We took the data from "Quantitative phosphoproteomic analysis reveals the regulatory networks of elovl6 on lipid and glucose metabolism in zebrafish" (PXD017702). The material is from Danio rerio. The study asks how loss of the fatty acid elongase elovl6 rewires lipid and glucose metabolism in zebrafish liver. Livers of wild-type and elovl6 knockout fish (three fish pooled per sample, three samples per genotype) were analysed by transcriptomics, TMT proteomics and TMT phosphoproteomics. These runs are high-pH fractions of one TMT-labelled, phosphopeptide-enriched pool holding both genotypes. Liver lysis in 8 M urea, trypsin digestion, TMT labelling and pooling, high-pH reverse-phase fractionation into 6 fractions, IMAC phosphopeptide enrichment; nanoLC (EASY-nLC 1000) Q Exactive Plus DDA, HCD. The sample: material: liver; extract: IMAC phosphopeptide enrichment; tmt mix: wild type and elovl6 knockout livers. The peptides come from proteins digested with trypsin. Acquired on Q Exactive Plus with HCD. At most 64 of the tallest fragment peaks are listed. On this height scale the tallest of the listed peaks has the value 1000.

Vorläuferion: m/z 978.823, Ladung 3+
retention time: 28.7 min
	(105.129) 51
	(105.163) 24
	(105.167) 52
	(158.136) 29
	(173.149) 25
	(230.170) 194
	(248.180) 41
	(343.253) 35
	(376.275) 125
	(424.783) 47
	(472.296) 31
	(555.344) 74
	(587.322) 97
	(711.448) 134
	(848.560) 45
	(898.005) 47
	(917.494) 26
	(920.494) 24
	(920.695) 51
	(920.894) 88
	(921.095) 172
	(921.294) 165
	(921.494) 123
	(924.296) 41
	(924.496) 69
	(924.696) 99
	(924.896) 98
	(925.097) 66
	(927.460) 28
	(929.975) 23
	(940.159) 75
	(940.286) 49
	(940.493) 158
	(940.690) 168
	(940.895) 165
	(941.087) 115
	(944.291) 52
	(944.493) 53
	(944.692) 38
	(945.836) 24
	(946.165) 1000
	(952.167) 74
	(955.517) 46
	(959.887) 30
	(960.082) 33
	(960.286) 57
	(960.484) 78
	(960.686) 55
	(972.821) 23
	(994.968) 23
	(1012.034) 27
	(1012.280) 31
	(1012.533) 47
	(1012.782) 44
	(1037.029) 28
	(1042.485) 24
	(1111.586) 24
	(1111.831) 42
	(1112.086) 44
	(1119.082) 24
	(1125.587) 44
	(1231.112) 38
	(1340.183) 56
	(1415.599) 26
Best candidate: (+229.16)-IEDVGS(+79.97)DDEEDTK(+229.16)DK(+229.16)DK(+229.16)
Assignment confidence: high
Elemental formula: C109[13C]16H205N24[15N]4O49P; Calculated monoisotopic mass: 2933.4566 Da; Intensity explained: 41%; Backbone bonds with an ion: 8 of 16; Precursor neutral mass: 2933.447 Da
Explained peaks:
	(105.129) 51 [n/a]
	(105.163) 24 [n/a]
	(105.167) 52 [n/a]
	(158.136) 29 [n/a]
	(173.149) 25 [n/a]
	(230.170) 194 [intact tag]
	(248.180) 41 [n/a]
	(343.253) 35 [b1]
	(376.275) 125 [y1]
	(424.783) 47 [y3++]
	(472.296) 31 [b2]
	(555.344) 74 [n/a]
	(587.322) 97 [b3]
	(711.448) 134 [y6++]
	(848.560) 45 [y3]
	(898.005) 47 [y9++]
	(917.494) 26 [n/a]
	(920.494) 24 [n/a]
	(920.695) 51 [n/a]
	(920.894) 88 [n/a]
	(921.095) 172 [n/a]
	(921.294) 165 [n/a]
	(921.494) 123 [n/a]
	(924.296) 41 [n/a]
	(924.496) 69 [n/a]
	(924.696) 99 [n/a]
	(924.896) 98 [n/a]
	(925.097) 66 [n/a]
	(927.460) 28 [b7-H3PO4]
	(929.975) 23 [n/a]
	(940.159) 75 [n/a]
	(940.286) 49 [n/a]
	(940.493) 158 [n/a]
	(940.690) 168 [n/a]
	(940.895) 165 [n/a]
	(941.087) 115 [n/a]
	(944.291) 52 [n/a]
	(944.493) 53 [n/a]
	(944.692) 38 [n/a]
	(945.836) 24 [n/a]
	(946.165) 1000 [precursor-H3PO4+++]
	(952.167) 74 [n/a]
	(955.517) 46 [y10++]
	(959.887) 30 [n/a]
	(960.082) 33 [n/a]
	(960.286) 57 [n/a]
	(960.484) 78 [n/a]
	(960.686) 55 [n/a]
	(972.821) 23 [precursor-H2O+++]
	(994.968) 23 [b14-H3PO4++]
	(1012.034) 27 [n/a]
	(1012.280) 31 [n/a]
	(1012.533) 47 [n/a]
	(1012.782) 44 [n/a]
	(1037.029) 28 [n/a]
	(1042.485) 24 [b8-H3PO4]
	(1111.586) 24 [n/a]
	(1111.831) 42 [n/a]
	(1112.086) 44 [n/a]
	(1119.082) 24 [n/a]
	(1125.587) 44 [y14-H3PO4++]
	(1231.112) 38 [b16-H3PO4++]
	(1340.183) 56 [n/a]
	(1415.599) 26 [b11-H3PO4]